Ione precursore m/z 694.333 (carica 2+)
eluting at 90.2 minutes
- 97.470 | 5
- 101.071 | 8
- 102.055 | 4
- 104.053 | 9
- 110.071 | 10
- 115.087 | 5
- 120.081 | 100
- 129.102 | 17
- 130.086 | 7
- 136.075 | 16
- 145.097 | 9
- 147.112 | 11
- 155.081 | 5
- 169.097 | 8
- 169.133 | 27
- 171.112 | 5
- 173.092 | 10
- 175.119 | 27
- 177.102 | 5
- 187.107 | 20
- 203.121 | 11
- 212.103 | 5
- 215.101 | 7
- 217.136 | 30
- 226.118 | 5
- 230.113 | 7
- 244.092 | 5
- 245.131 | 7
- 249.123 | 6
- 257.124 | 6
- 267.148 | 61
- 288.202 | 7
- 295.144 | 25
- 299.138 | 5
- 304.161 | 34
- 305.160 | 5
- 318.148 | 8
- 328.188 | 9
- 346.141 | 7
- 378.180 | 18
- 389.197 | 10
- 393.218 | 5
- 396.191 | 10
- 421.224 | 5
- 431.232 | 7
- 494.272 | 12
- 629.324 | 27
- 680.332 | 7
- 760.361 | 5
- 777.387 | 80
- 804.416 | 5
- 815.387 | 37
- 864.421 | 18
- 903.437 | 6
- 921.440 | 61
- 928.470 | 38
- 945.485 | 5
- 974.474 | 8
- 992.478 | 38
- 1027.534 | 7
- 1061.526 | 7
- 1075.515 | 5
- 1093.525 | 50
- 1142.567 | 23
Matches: {"FFTAGSPGETAFR": "99%"}
PTMs: none; Explained intensity: 56%; Backbone bonds with an ion: 8 of 12; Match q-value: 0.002; Observed mass: 1386.651 Da
Labelled peaks:
120.081,imm F
777.387,y7
921.440,y9
267.148,a2
1093.525,y11
992.478,y10
175.119,y1
295.144,b2
378.180,b3-H2O
864.421,y8
494.272,y4
396.191,b3
389.197,y7²⁺
173.092,internal TA
145.097,internal TA-CO
974.474,y10-H2O
680.332,y6
230.113,internal TAG
249.123,internal FT
903.437,y9-H2O
155.081,internal PG
212.103,internal TAG-H2O
305.160,y2-NH3
760.361,y7-NH3
1075.515,y11-H2O
102.055,imm E

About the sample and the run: Material from Mus musculus was analysed. The sample: genotype: wild type. Enzyme: trypsin. Instrument: Q Exactive Plus (fragmentation by HCD).